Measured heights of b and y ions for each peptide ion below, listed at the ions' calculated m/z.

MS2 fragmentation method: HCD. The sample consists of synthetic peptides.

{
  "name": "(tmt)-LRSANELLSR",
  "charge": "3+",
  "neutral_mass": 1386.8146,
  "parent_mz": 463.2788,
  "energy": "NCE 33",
  "data": [[175.119, 51, "y1"], [188.121, 3, "y3++"], [244.663, 2, "y4++"], [250.181, 22, "b2++"], [262.151, 24, "y2"], [293.697, 8, "b3++"], [329.216, 3, "b4++"], [343.254, 6, "b1"], [375.235, 61, "y3"], [386.237, 13, "b5++"], [450.759, 100, "b6++"], [488.319, 50, "y4"], [507.301, 75, "b7++"], [523.291, 2, "y9++"], [563.843, 52, "b8++"], [607.359, 35, "b9++"], [617.362, 61, "y5"], [657.424, 2, "b4"], [731.405, 10, "y6"], [802.442, 6, "y7"], [889.474, 7, "y8"], [900.510, 4, "b6"], [1013.594, 4, "b7"]]
}

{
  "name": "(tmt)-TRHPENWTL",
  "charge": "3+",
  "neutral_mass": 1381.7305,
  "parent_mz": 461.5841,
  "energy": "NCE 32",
  "data": [[132.102, 27, "y1"], [233.150, 11, "y2"], [312.693, 6, "b3++"], [425.740, 19, "b5++"], [482.762, 100, "b6++"], [487.319, 5, "b2"], [575.801, 42, "b7++"], [624.378, 3, "b3"], [626.325, 18, "b8++"], [964.516, 5, "b6"]]
}

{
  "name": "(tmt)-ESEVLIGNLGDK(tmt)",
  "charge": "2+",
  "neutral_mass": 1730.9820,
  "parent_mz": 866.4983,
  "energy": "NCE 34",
  "data": [[359.213, 33, "b1"], [376.276, 100, "y1"], [446.245, 14, "b2"], [473.282, 1, "y7++"], [491.303, 9, "y2"], [548.324, 30, "y3"], [575.287, 63, "b3"], [661.408, 14, "y4"], [674.356, 57, "b4"], [775.451, 9, "y5"], [787.440, 59, "b5"], [832.473, 49, "y6"], [900.524, 28, "b6"], [945.557, 18, "y7"], [957.545, 7, "b7"], [1058.641, 12, "y8"], [1071.588, 6, "b8"], [1157.709, 5, "y9"], [1184.672, 4, "b9"], [1241.694, 1, "b10"], [1286.752, 1, "y10"], [1356.721, 5, "b11"], [1373.784, 3, "y11"]]
}

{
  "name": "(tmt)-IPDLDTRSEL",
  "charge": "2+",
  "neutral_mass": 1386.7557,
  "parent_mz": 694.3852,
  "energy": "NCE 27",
  "data": [[343.254, 96, "b1"], [520.801, 8, "b7++"], [523.262, 3, "y9++"], [555.334, 28, "b3"], [564.317, 3, "b8++"], [605.325, 100, "y5"], [668.418, 2, "b4"], [720.352, 1, "y6"], [783.445, 53, "b5"], [833.436, 12, "y7"], [1045.516, 30, "y9"]]
}

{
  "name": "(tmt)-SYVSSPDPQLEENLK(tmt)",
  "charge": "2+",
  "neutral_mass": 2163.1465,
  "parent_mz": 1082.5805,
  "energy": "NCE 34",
  "data": [[317.202, 17, "b1"], [376.276, 29, "y1"], [480.266, 31, "b2"], [489.360, 12, "y2"], [579.334, 45, "b3"], [603.403, 21, "y3"], [666.366, 27, "b4"], [732.445, 14, "y4"], [753.398, 47, "b5"], [861.488, 14, "y5"], [965.478, 100, "b7"], [974.572, 11, "y6"], [1190.589, 8, "b9"], [1199.683, 92, "y8"], [1411.763, 30, "y10"], [1585.827, 11, "y12"]]
}

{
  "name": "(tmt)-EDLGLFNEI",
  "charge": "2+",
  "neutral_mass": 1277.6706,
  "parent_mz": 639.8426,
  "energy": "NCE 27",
  "data": [[132.102, 3, "y1"], [261.145, 6, "y2"], [375.187, 9, "y3"], [474.240, 5, "b2"], [522.256, 3, "y4"], [587.324, 7, "b3"], [644.345, 23, "b4"], [757.429, 100, "b5"], [904.498, 58, "b6"], [1018.541, 23, "b7"], [1147.583, 6, "b8"]]
}

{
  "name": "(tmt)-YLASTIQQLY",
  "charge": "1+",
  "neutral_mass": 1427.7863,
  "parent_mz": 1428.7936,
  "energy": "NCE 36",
  "data": [[393.234, 100, "b1"], [506.318, 77, "b2"], [577.355, 77, "b3"], [664.387, 82, "b4"], [765.434, 83, "b5"], [878.518, 29, "b6"], [1006.577, 40, "b7"], [1134.636, 19, "b8"]]
}

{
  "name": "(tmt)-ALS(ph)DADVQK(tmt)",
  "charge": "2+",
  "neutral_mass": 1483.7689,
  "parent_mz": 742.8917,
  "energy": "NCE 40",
  "data": [[301.207, 71, "b1"], [376.276, 100, "y1"], [414.291, 32, "b2"], [504.334, 33, "y2"], [603.403, 55, "y3"], [718.430, 9, "y4"], [789.467, 30, "y5"], [904.494, 7, "y6"]]
}

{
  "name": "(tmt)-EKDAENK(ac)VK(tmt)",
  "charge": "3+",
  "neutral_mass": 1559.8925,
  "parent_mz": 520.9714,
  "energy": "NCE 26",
  "data": [[301.671, 3, "b3++"], [323.228, 11, "y3++"], [337.190, 4, "b4++"], [376.276, 100, "y1"], [380.250, 17, "y4++"], [401.711, 5, "b5++"], [458.732, 4, "b6++"], [475.344, 96, "y2"], [480.290, 4, "y6++"], [487.308, 6, "b2"], [543.785, 49, "b7++"], [593.319, 9, "b8++"], [602.335, 8, "b3"], [645.450, 11, "y3"], [673.372, 12, "b4"], [759.493, 11, "y4"], [802.414, 14, "b5"], [916.457, 11, "b6"], [1086.563, 1, "b7"]]
}

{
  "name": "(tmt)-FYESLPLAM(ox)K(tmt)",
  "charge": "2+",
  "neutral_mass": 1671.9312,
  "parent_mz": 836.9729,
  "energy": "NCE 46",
  "data": [[376.276, 28, "y1"], [377.239, 67, "b1"], [523.311, 2, "y2"], [540.302, 39, "b2"], [594.348, 2, "y3"], [669.345, 91, "b3"], [756.377, 100, "b4"], [869.461, 32, "b5"], [966.513, 6, "b6"], [1079.597, 5, "b7"], [1150.635, 3, "b8"]]
}